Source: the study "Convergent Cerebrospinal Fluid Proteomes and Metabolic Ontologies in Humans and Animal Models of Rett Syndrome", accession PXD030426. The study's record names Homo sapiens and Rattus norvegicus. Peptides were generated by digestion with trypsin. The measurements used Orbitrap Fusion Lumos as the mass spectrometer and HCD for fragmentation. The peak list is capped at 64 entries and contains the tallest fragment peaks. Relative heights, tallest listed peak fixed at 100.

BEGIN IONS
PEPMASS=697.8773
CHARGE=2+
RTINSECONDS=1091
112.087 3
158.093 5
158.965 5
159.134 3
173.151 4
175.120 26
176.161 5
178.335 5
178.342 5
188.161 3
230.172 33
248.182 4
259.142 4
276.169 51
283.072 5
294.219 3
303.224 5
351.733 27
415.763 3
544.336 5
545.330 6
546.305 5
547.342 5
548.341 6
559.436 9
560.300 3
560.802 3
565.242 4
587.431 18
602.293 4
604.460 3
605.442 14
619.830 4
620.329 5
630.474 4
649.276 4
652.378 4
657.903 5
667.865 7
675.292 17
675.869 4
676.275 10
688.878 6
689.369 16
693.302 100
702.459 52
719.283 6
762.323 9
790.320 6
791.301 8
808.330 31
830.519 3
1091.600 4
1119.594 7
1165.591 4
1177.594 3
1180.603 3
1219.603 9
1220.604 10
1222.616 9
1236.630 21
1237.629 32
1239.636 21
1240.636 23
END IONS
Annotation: 112.087 is R-NH3 immonium, 158.093 is y1-NH3, 175.120 is y1, 230.172 is whole tag, 259.142 is y2-NH3, 276.169 is y2, 559.436 is a1, 560.300 is b5++, 560.802 is b5++ M+1, 565.242 is y4, 587.431 is b1, 675.292 is y5-H2O, 676.275 is y5-NH3, 688.878 is precursor-H2O++, 689.369 is precursor-NH3++, 693.302 is y5, 702.459 is b2, 790.320 is y6-H2O, 791.301 is y6-NH3, 808.330 is y6, 830.519 is b3, 1091.600 is a5, 1119.594 is b5
Hits:
#1 [TMT6plex]-K[TMT6plex]N[Deamidated]QC[Carbamidomethyl]ETR (98%)
Chemical formula: C51[13C]8H101N15[15N]2O19S
Explained intensity: 57%
Protein match: Prostaglandin-H2 D-isomerase (PTGDS, P41222)
Residues: 86-92
Neutral mass: 1393.740 Da
Order not fixed by the main ion series: C4-E5